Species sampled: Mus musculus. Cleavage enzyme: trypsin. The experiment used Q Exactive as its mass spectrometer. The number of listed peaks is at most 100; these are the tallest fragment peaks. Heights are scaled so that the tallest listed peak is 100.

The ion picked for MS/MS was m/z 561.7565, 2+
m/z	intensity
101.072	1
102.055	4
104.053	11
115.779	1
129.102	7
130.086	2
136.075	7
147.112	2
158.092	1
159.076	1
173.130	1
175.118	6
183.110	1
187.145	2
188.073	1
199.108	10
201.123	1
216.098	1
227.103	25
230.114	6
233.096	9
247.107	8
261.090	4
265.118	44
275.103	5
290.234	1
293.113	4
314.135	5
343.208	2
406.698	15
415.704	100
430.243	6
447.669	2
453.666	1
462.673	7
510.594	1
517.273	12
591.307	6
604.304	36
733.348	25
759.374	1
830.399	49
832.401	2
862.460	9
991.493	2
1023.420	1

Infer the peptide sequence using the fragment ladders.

The precursor sits at m/z 561.7565 with charge 2+, so the neutral mass is 1121.498 Da.

y ions, from the C-terminus, starting at water plus a proton (19.018):
y1 175.118: +156.100 = R
y3 343.208: +168.090 = a gap that could be A + P
y4 430.243: +87.035 = S
y5 517.273: +87.030 = S
y6 604.304: +87.031 = S
y7 733.348: +129.044 = E
y8 830.399: +97.051 = P
From the last y ion to the whole peptide (MH+): 292.11 = a gap that could be E + Y

Partial sequence: [292.11 Da]PESSS[168.090 Da]R.

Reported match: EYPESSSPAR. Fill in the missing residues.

EY weighs 292.106, for the gap of 292.11.
PA weighs 168.090, for the gap of 168.090.
Calculated mass 1121.499 Da; observed 1121.498 Da.

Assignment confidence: 99%
Peak labels:
y_1 +R	175.118
y_3 +PA	343.208
y_4 +S	430.243
y_5 +S	517.273
y_6 +S	604.304
y_7 +E	733.348
y_8 +P	830.399
y_8^2	415.704
b_2 +EY	293.113
y_1-NH3	158.092
y_8-H2O^2	406.698
b_2-H2O	275.103
a_1	102.055
a_2	265.118
internal-PE-CO	199.108
internal-PE	227.103
internal-PES	314.135
imm(Y)	136.075